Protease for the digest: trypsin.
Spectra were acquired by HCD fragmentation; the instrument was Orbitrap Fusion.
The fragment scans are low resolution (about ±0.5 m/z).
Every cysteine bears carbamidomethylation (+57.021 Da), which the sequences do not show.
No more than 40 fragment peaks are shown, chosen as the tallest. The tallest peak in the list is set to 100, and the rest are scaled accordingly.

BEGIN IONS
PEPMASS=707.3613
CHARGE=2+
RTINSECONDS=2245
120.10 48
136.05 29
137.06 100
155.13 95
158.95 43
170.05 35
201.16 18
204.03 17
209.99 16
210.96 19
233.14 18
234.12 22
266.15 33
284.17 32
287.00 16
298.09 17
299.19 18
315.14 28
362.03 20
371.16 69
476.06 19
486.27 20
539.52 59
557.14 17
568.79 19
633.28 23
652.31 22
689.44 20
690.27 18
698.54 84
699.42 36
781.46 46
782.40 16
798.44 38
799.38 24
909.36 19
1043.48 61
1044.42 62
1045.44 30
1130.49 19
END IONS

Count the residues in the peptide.
11 residues long.

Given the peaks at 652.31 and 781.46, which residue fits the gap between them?
Spacing 129.15 -> glutamate (E), residue mass 129.04.

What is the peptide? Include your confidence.
R[+10.0083]IMQLEFDSEK[+8.0142] - confident

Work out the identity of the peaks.
155.13 [y1]; 284.17 [y2]; 371.16 [y3]; 486.27 [y4]; 633.28 [y5]; 652.31 [b5]; 781.46 [b6]; 1043.48 [b8]; 1130.49 [b9]; 137.06 [y1-H2O]; 266.15 [y2-H2O]; 698.54 [precursor-H2O 2+]; 120.10 [F immonium]; 782.40 [b6 iso1]